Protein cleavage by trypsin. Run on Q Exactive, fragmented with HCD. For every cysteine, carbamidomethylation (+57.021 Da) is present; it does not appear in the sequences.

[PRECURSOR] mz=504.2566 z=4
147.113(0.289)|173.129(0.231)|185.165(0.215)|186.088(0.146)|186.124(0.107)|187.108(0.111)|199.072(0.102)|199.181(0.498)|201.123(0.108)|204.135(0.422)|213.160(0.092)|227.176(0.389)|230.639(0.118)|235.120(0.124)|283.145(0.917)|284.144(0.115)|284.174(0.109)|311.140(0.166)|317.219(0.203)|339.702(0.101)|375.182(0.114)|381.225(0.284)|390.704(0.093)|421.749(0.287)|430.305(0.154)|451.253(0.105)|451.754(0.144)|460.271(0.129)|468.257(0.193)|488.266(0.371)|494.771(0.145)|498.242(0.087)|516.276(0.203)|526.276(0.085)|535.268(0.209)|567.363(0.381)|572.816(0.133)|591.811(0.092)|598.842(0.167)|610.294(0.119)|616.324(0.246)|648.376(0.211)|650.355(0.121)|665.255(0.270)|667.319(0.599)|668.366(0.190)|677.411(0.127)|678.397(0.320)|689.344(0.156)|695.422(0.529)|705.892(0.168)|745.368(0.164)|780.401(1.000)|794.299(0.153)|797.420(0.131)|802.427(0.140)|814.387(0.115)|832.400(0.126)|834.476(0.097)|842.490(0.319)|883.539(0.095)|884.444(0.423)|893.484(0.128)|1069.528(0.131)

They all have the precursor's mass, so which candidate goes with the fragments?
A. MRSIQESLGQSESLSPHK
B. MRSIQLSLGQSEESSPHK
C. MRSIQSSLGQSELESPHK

MRSIQESLGQSESLSPHK, candidate A. The b and y ions that match come to 14 for A, 7 for B and 7 for C.

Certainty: secure, 99%
Identified fragments: 147.113: y1, 284.174: y2, 375.182: b3, 381.225: y3, 460.271: a4, 468.257: y4, 488.266: b4, 498.242: y9-NH3++, 535.268: y10++, 591.811: y11++, 616.324: b5, 745.368: b6, 797.420: y7, 814.387: b7-H2O, 832.400: b7, 884.444: y8, 1069.528: y10